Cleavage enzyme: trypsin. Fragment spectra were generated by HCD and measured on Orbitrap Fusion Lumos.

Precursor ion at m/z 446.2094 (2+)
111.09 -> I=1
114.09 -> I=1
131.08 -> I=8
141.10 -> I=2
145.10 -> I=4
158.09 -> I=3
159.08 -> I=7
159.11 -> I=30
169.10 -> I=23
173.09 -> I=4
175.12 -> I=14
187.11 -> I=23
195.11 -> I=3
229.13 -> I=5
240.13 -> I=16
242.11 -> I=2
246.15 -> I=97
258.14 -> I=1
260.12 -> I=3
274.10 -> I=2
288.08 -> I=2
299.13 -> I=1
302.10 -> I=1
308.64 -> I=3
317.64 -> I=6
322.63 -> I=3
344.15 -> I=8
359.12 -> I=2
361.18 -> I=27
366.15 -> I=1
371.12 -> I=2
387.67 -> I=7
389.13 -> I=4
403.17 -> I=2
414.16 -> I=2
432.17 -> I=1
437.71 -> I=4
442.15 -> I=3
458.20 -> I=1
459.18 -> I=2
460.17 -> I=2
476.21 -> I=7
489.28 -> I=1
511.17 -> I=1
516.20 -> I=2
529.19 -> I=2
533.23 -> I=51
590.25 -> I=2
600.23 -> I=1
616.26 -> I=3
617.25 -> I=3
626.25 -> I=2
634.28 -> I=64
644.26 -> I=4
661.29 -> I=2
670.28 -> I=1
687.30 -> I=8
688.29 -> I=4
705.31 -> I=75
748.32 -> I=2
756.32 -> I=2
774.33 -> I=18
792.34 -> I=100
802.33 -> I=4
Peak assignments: y8 at 792.34, y2 at 246.15, y7 at 705.31, y6 at 634.28, y5 at 533.23, a2 at 159.11, y3 at 361.18, b2 at 187.11, b2-H2O at 169.10, y8-H2O at 774.33, b3-H2O at 240.13, y1 at 175.12, y3-NH3 at 344.15, SA-CO internal at 131.08, y7-H2O at 687.30, y4 at 476.21, SA internal at 159.08, y8-H2O²⁺ at 387.67, y6²⁺ at 317.64, y2-NH3 at 229.13, y7-NH3 at 688.29, AT internal at 173.09, TGDD internal at 389.13, AT-CO internal at 145.10, y6-H2O²⁺ at 308.64, y1-NH3 at 158.09, y6-H2O at 616.26, y6-NH3 at 617.25, SAT internal at 260.12, y5-NH3 at 516.20, TGD internal at 274.10, GDD internal at 288.08, SAT-H2O internal at 242.11, y4-NH3 at 459.18, GDDA internal at 359.12, b3 at 258.14, y4-H2O at 458.20, DDA internal at 302.10
Interpretation: VSATGDDAR
Reliability: 99%
Not ruled out: none in contention
PTMs: none
Precursor error: -5.7 ppm
Explained intensity: 92%
Bond coverage: 8 of 8
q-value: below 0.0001